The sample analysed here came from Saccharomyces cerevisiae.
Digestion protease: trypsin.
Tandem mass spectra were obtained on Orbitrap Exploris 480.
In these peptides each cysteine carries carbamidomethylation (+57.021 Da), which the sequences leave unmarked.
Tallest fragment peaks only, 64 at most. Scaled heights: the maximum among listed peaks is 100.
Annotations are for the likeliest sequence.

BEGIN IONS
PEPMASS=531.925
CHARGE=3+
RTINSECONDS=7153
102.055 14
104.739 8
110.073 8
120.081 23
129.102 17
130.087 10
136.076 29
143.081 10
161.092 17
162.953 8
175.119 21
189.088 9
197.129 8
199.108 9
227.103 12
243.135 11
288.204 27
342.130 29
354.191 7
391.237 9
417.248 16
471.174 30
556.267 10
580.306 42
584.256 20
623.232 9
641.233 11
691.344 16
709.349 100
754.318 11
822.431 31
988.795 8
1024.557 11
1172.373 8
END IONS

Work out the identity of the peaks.
mz,ion
175.12,y1
288.20,y2
417.25,y3
580.31,y4
709.35,y5
822.43,y6
189.09,b2
691.34,y5-H2O
641.23,b6-H2O
754.32,b7-H2O
161.09,a2
199.11,int PE-CO
227.10,int PE
243.14,int EL
342.13,int PED
471.17,int PEDE
584.26,int PEDEL
102.06,E immonium
136.08,Y immonium

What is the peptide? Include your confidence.
TSPEDELIEYELR
Match probability: 0.99

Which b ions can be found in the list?
b2.

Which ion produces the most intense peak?
The peak at m/z 709.349 belongs to y5, i.e. the last 5 residues (EYELR), charge 1+.

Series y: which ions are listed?
y1, y2, y3, y4, y5 and y6.

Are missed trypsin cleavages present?
None were missed.